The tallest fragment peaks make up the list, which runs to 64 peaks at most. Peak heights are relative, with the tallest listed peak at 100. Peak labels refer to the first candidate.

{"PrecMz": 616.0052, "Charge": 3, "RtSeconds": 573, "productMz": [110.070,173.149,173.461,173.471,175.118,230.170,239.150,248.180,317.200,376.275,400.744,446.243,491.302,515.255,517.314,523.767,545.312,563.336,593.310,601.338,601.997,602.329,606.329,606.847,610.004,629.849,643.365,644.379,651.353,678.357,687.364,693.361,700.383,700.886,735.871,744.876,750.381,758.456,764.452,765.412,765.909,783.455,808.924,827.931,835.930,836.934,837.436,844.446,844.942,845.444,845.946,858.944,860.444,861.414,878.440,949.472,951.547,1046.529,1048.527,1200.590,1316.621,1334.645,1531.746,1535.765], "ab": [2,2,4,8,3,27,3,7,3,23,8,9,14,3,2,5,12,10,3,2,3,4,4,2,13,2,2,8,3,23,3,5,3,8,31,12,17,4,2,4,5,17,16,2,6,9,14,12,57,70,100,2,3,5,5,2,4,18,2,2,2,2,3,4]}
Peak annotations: 230.17 [whole tag], 317.20 [b1], 376.28 [y1], 400.74 [b5++], 446.24 [b2], 491.30 [y2], 515.26 [y8-NH3++], 517.31 [a3], 523.77 [y8++], 545.31 [b3], 593.31 [y9-NH3++], 606.33 [y3], 610.00 [precursor-H2O+++], 644.38 [b4], 651.35 [y10++], 678.36 [b11++], 693.36 [y4], 700.89 [y11++], 735.87 [b12++], 750.38 [y5], 765.41 [y12++], 765.91 [y12++ isotope], 783.46 [b5-NH3], 861.41 [y6-NH3], 878.44 [y6], 949.47 [y7], 951.55 [b7-NH3], 1046.53 [y8]
Assignment: [+229.1629]-SEVVRPAQGSDDK[+229.1629] - near certain
Modified residues: a TMT 6/10/11-plex tag on the N-terminus and a TMT 6/10/11-plex tag on K13; Molecular formula: C72[13C]8H134N20[15N]2O27; Matched intensity: 42%; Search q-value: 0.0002; Protein: Vacuolar protein sorting-associated protein 54 (CTHT_0028560, G0S7R6); Residues: 237-249; Protein's organism: Chaetomium thermophilum; Observed mass: 1844.994 Da

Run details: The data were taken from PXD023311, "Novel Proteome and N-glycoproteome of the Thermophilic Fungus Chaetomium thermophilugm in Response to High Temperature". organism=Thermochaetoides thermophila. Conditions of this sample: strain: CGMCC 3.17990; material: mycelium; medium: CCM medium; time: 3 days growth; temperature: 30, 50 and 55 °C mixed in one TMT set; fraction: 9. Enzymatic digestion was performed using trypsin. The fragmentation method was HCD, and the measurements were made on Q Exactive Plus.